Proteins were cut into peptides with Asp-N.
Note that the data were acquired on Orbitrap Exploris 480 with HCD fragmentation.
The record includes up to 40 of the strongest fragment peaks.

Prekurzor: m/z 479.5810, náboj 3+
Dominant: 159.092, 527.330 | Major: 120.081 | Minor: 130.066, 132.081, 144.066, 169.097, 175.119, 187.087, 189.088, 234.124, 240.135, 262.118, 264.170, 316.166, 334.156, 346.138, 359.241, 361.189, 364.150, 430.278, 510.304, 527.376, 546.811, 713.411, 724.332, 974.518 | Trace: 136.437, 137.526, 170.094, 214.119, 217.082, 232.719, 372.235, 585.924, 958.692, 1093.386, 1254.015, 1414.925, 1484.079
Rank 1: DTFVNFWPAALR (near certain)
Monoisotopic mass: 1435.7248 Da
Mass error: -2.5 ppm
Explained intensity: 79%
Assignments:
175.119,y1
359.241,y3
430.278,y4
527.330,y5
264.170,y5++
713.411,y6
974.518,y8
217.082,b2
364.150,b3
724.332,b6
510.304,y5-NH3
346.138,b3-H2O
189.088,a2
169.097,internal-PA
214.119,internal-VN
234.124,internal-NF-CO
240.135,internal-PAA
262.118,internal-NF
334.156,internal-FW
361.189,internal-FVN
120.081,imm(F)
159.092,imm(W)